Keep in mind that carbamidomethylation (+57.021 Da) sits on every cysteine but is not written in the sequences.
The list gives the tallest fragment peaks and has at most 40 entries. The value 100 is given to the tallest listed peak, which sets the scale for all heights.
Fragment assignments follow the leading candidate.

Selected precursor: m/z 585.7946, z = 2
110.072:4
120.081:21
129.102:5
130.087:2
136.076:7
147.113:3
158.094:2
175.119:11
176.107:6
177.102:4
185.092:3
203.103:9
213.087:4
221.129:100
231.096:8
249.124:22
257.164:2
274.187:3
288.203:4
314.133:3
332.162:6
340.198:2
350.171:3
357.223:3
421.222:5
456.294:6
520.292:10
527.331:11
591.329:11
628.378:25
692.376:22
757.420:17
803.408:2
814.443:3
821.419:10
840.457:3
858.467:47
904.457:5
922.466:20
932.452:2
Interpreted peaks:
y1+ +R	175.119
y2+ +V	274.187
y3+ +M[+15.9949]	421.222
y4+ +V	520.292
y5+ +A	591.329
y6+ +T	692.376
y7+ +E	821.419
y8+ +T	922.466
b2+ +TF	249.124
b3+ +T	350.171
y1-NH3+	158.094
y2-NH3+	257.164
y3-CH4SO+	357.223
y4-CH4SO+	456.294
y5-CH4SO+	527.331
y6-CH4SO+	628.378
y7-CH4SO+	757.420
y7-H2O+	803.408
y8-CH4SO+	858.467
y8-H2O+	904.457
b3-H2O+	332.162
a2+	221.129
internal TE-CO	203.103
internal TE-H2O	213.087
internal TE	231.096
immonium F	120.081
Likeliest peptide: TFTETAVM[+15.9949]VR, very strong, 99%
Mods: oxidation on M8; Formula: C50H83N13O17S; Error: -0.4 ppm; Measured neutral mass: 1169.575 Da; Order not shown by the fragments: T1-F2

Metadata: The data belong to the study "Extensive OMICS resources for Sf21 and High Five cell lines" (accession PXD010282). The study's record names Spodoptera frugiperda and Trichoplusia ni. Experimental condition: strain: Sf21; material: cells; extract: tryptic peptides, high pH reversed-phase prefractionated; method: MaxQuant Andromeda peak list, HCD FTMS. The protein sample was treated with trypsin for digestion. Fragment peaks have been charge-reduced to 1+ wherever their charge could be determined.